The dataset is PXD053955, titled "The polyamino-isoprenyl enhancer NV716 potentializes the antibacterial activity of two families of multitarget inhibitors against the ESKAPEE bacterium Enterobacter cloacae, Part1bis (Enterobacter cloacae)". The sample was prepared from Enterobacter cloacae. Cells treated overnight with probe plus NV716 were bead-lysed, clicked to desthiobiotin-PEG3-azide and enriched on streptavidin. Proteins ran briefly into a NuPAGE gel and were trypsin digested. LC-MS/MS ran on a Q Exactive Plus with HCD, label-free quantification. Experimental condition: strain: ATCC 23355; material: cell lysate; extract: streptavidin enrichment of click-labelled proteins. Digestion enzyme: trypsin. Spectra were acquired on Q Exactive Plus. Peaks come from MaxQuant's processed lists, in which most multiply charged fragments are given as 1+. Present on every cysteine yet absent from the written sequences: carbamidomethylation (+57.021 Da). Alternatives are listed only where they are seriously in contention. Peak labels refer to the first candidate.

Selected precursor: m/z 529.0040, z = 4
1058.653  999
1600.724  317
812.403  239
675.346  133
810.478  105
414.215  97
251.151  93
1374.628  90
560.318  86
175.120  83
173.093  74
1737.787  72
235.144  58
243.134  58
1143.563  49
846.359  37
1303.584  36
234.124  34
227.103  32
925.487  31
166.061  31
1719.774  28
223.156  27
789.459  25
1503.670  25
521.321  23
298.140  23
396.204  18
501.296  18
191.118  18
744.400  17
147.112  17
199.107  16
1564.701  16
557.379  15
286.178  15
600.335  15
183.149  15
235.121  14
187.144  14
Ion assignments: 1600.724 (y14); 812.403 (y7); 675.346 (y6); 414.215 (int. YLH); 251.151 (int. LH); 1374.628 (y12); 560.318 (y5); 175.120 (y1); 1737.787 (y15); 235.144 (a2); 1143.563 (y10); 1303.584 (y11); 227.103 (int. PE); 925.487 (y8); 1719.774 (y15-H2O); 223.156 (int. LH-CO); 1503.670 (y13); 298.140 (int. PEA); 199.107 (int. PE-CO); 235.121 (int. HP)
Best candidate: VYLHPEACSMIHDSALNR
Confidence in the match: confident, 99%
Modified residues: only the fixed ones
Precursor error: -0.6 ppm
Matched intensity: 50%
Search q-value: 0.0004
Source protein: Putative glucose-6-phosphate 1-epimerase (HWQ14_18510, A0A7H8UI48)
Position in protein: 210-227
Taxon: Enterobacter cloacae
Stretches of unproven order: V1-L3, S9-M10, S14-N17